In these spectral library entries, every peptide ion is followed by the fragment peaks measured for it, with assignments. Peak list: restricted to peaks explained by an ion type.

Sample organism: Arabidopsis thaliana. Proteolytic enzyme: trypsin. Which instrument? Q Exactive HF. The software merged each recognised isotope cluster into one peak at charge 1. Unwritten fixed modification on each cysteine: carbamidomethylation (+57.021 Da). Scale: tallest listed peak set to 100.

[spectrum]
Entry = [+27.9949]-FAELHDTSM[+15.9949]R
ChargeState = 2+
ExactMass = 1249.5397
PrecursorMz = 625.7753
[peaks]
Masse 102.055, Int. 8 (imm E)
Masse 110.072, Int. 12 (imm H)
Masse 120.081, Int. 1 (imm F)
Masse 175.119, Int. 5 (y1)
Masse 219.113, Int. 2 (a2)
Masse 247.108, Int. 30 (b2)
Masse 345.188, Int. 1 (y3-CH4SO)
Masse 348.155, Int. 3 (a3)
Masse 376.150, Int. 33 (b3)
Masse 409.187, Int. 1 (y3)
Masse 446.235, Int. 7 (y4-CH4SO)
Masse 489.234, Int. 3 (b4)
Masse 493.720, Int. 2 (y8-H2O++)
Masse 506.245, Int. 2 (y9-CH4SO++)
Masse 510.235, Int. 8 (y4)
Masse 538.246, Int. 2 (y9++)
Masse 561.264, Int. 14 (y5-CH4SO)
Masse 698.321, Int. 42 (y6-CH4SO)
Masse 741.316, Int. 5 (b6)
Masse 762.321, Int. 51 (y6)
Masse 811.406, Int. 17 (y7-CH4SO)
Masse 875.405, Int. 21 (y7)
Masse 940.449, Int. 3 (y8-CH4SO)
Masse 1004.447, Int. 7 (y8)
Masse 1250.543, Int. 100 (precursor)
Probability: 0.90

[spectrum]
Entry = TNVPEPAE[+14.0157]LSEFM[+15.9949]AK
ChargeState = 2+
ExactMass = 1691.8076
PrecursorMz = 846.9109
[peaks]
Masse 120.081, Int. 2 (imm F)
Masse 129.102, Int. 2 (y1-H2O)
Masse 141.103, Int. 1 (int(PA-CO))
Masse 147.112, Int. 1 (y1)
Masse 169.097, Int. 4 (int(PA))
Masse 188.103, Int. 3 (a2)
Masse 198.087, Int. 2 (b2-H2O)
Masse 199.073, Int. 3 (b2-NH3)
Masse 199.108, Int. 10 (int(PE-CO))
Masse 201.123, Int. 4 (y2-NH3)
Masse 216.098, Int. 100 (b2)
Masse 218.150, Int. 1 (y2)
Masse 227.103, Int. 19 (int(PE))
Masse 287.172, Int. 3 (a3)
Masse 298.139, Int. 2 (b3-NH3)
Masse 312.154, Int. 5 (int(PAE[+14.0157]))
Masse 315.166, Int. 20 (b3)
Masse 326.170, Int. 2 (int(VPE))
Masse 365.185, Int. 2 (y3)
Masse 395.192, Int. 3 (b4-NH3)
Masse 425.239, Int. 2 (int(PAE[+14.0157]L))
Masse 512.257, Int. 6 (y4)
Masse 538.250, Int. 3 (int(PEPAE[+14.0157]))
Masse 651.332, Int. 3 (int(PEPAE[+14.0157]L))
Masse 664.330, Int. 3 (y6-CH4SO)
Masse 728.327, Int. 12 (y6)
Masse 841.410, Int. 8 (y7)
Masse 984.470, Int. 7 (y8)
Masse 1088.562, Int. 18 (y10-CH4SO)
Masse 1152.559, Int. 75 (y10)
Masse 1281.596, Int. 5 (y11)
Masse 1314.655, Int. 27 (y12-CH4SO)
Masse 1360.647, Int. 4 (y12-H2O)
Masse 1378.655, Int. 79 (y12)
Masse 1477.722, Int. 9 (y13)
Probability: 0.90